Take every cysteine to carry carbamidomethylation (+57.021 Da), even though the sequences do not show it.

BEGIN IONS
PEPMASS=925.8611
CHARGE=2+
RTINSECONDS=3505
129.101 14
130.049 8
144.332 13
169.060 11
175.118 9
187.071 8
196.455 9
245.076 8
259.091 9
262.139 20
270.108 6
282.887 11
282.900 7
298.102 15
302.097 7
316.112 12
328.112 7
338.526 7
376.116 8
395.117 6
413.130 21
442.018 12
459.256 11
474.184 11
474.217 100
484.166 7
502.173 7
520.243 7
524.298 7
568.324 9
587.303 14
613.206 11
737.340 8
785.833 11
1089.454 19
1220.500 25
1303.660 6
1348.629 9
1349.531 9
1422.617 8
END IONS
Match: EGEDAEMDEEELPDDK
Est. probability: 0.99
Elemental formula: C73H111N17O37S | Precursor mass error: +1.6 ppm | Intensity explained: 68% | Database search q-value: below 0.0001 | Protein match: Cytoplasmic 60S subunit biogenesis factor ZNF622 (ZNF622, A0A671WVT1) | Residues: 342-357 | Taxon: Sparus aurata | Order taken from the database: E1-G2, D4-A5, D8-E11, P13-D14, D15-K16
Fragment ions: 262.139 y2 | 474.217 y4 | 587.303 y5 | 1089.454 y9 | 1220.500 y10 | 1349.531 y11 | 187.071 b2 | 316.112 b3 | 502.173 b5 | 129.101 y1-18 | 169.060 b2-18 | 298.102 b3-18 | 413.130 b4-18 | 484.166 b5-18 | 613.206 b6-18 | 474.184 a5 | 245.076 internal ED | 259.091 internal EE | 302.097 internal GED | 328.112 internal PDD | 376.116 internal EMD

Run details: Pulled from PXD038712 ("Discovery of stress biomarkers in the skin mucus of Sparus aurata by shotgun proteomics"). The sample derives from Sparus aurata. Experimental condition: material: skin mucus; treatment: repeated net-handling. The sample was digested using trypsin. Measured on Q Exactive.